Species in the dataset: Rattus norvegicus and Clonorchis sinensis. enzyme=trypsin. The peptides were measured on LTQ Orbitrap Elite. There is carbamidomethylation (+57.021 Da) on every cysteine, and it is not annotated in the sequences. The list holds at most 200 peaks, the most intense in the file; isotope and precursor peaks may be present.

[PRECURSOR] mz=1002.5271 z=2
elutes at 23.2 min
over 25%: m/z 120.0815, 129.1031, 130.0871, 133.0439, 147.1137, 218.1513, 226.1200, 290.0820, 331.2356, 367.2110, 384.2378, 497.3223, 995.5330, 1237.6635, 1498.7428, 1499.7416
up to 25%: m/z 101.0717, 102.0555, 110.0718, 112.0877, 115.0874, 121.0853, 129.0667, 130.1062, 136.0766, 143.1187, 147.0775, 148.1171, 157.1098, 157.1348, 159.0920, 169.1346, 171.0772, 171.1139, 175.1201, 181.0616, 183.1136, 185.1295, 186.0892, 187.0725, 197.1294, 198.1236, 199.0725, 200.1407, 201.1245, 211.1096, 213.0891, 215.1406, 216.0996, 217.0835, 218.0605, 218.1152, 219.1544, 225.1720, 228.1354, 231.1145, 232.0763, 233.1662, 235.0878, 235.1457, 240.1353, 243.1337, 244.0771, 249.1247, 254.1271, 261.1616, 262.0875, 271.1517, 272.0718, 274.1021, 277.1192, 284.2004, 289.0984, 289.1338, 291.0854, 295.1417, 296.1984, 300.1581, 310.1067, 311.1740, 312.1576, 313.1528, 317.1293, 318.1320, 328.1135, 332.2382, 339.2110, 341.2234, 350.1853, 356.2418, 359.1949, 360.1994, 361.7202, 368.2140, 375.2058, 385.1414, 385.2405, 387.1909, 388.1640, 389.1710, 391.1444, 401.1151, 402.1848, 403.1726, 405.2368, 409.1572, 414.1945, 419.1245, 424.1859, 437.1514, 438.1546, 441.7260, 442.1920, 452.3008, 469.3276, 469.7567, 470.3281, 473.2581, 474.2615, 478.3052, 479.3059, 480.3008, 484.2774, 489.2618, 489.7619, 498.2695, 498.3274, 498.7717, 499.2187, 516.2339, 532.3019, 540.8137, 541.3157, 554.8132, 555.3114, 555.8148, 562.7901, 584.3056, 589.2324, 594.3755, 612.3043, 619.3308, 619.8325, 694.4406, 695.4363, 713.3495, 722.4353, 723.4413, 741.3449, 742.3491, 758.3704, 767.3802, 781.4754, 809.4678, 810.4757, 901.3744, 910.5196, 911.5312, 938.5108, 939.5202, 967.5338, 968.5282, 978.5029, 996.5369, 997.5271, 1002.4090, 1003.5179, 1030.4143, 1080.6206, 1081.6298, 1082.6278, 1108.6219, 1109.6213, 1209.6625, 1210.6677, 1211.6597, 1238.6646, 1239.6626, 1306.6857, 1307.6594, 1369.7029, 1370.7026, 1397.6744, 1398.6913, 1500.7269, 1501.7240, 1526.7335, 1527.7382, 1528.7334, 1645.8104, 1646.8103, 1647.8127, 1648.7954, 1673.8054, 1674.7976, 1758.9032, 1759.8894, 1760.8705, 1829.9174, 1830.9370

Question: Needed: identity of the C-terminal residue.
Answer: K, lysine.

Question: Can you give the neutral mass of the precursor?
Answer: It is 2003.040 Da, since (m/z − 1.00728) × 2 gives that value.

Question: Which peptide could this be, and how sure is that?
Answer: {"LNRIPQSEGLECEFLAK": 0.99}

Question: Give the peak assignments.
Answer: 218.1513 (y2), 384.2378 (b3), 120.0815 (Imm-F), 147.1137 (y1), 497.3223 (b4), 290.0820 (int. EC), 129.1031 (y1-H2O), 995.5330 (b9), 1237.6635 (b11), 130.0871 (y1-NH3), 133.0439 (Imm-C(cam)), 1498.7428 (a13), 226.1200 (int. PQ), 331.2356 (y3), 367.2110 (b3-NH3), 1499.7416 (a13 iso1), 469.3276 (a4), 1238.6646 (b11 iso1), 1526.7335 (b13), 722.4353 (b6), 938.5108 (b8), 1209.6625 (a11), 1080.6206 (a10), 1645.8104 (a14), 1108.6219 (b10), 200.1407 (a2), 1646.8103 (a14 iso1), 1527.7382 (b13 iso1), 498.2695 (b9++), 996.5369 (b9 iso1), 228.1354 (b2), 272.0718 (int. EC-H2O), 233.1662 (int. FL-CO), 437.1514 (int. CEF), 385.2405 (b3 iso1), 262.0875 (int. EC-CO), 102.0555 (Imm-E), 171.1139 (int. GL), 1081.6298 (a10 iso1), 313.1528 (int. PQS), 1758.9032 (y15-H2O), 261.1616 (int. FL), 478.3052 (y4), 199.0725 (int. SE-H2O), 1210.6677 (a11 iso1), 356.2418 (a3), 498.3274 (b4 iso1), 1109.6213 (b10 iso1), 910.5196 (a8), 939.5202 (b8 iso1), 1647.8127 (a14 iso2), 694.4406 (a6), 554.8132 (b10++), 143.1187 (int. GL-CO), 498.7717 (b9++ iso1), 401.1151 (int. ECE-H2O), 612.3043 (int. PQSEGL), 723.4413 (b6 iso1), 300.1581 (int. EGL), 219.1544 (y2 iso1), 201.1245 (y2-NH3), 157.1348 (int. LA-CO), 419.1245 (int. ECE), 249.1247 (int. EF-CO), 1528.7334 (b13 iso2), 809.4678 (b7), 499.2187 (int. PQSEG), 277.1192 (int. EF), 217.0835 (int. SE), 470.3281 (a4 iso1), 121.0853 (Imm-F iso1), 619.3308 (b11++), 112.0877 (Imm-R-NH3), 1673.8054 (b14), 198.1236 (int. PQ-CO), 243.1337 (int. LE), 185.1295 (int. LA), 1239.6626 (b11 iso2), 781.4754 (a7), 480.3008 (b4-NH3), 555.3114 (b10++ iso1), 1674.7976 (b14 iso1), 215.1406 (int. LE-CO), 489.7619 (b9-NH3++), 368.2140 (b3-NH3 iso1), 387.1909 (int. SEGL), 469.7567 (b8++), 295.1417 (int. PQS-H2O), 332.2382 (y3 iso1), 978.5029 (b9-NH3), 967.5338 (a9), 291.0854 (int. EC iso1), 438.1546 (int. CEF iso1), 489.2618 (b9-H2O++), 767.3802 (y6), 810.4757 (b7 iso1), 101.0717 (Imm-Q), 479.3059 (y4 iso1), 148.1171 (y1 iso1), 594.3755 (b5), 187.0725 (int. EG), 216.0996 (int. QS), 130.1062 (y1-H2O iso1), 619.8325 (b11++ iso1), 1082.6278 (a10 iso2), 211.1096 (b2-NH3), 271.1517 (int. NR), 555.8148 (b10++ iso2)

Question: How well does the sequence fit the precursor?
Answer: A theoretical m/z of 1002.5146 puts the error at +12.5 ppm.

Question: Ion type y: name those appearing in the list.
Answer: y1, y2, y3, y4 and y6.

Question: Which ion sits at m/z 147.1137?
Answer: The ion y1 gives the peak at m/z 147.1137; it corresponds to the last residue (K), charge 1+.